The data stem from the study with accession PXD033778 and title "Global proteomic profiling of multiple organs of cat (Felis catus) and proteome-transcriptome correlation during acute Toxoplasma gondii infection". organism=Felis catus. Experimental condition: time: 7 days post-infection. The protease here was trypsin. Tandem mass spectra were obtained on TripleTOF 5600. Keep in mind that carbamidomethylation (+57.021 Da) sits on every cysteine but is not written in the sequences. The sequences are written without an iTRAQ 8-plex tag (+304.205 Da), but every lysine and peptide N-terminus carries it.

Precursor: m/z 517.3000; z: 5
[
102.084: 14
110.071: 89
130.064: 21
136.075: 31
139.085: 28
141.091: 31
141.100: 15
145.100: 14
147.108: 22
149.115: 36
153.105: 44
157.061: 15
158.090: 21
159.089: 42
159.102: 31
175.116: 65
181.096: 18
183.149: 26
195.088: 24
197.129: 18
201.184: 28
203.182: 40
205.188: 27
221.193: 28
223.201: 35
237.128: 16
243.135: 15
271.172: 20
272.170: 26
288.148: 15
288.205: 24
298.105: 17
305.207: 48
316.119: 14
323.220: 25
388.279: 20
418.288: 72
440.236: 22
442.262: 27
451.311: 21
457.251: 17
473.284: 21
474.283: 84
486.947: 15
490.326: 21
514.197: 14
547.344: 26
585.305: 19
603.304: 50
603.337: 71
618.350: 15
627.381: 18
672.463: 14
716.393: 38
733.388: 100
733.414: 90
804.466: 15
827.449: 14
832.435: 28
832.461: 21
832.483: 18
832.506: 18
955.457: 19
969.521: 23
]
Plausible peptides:
* LEADVHGKPLPTIEWLR - 0.99
Chemical formula: C105[13C]14H192N30[15N]2O31
Monoisotopic mass: 2581.4842 Da
Share of listed intensity explained: 36%
Backbone bonds with an ion: 10 of 16
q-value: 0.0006
Taxon: Felis catus
Peak assignments: y1 175.116 | y2 288.205 | y3 474.283 | y4 603.337 | b1 418.288 | b2 547.344 | b4 733.414 | b5 832.483 | b6 969.521 | b8+++ 486.947 | y1-NH3 158.090 | y2-NH3 271.172 | y3-NH3 457.251 | y4-H2O 585.305 | immonium H 110.071 | immonium W 159.089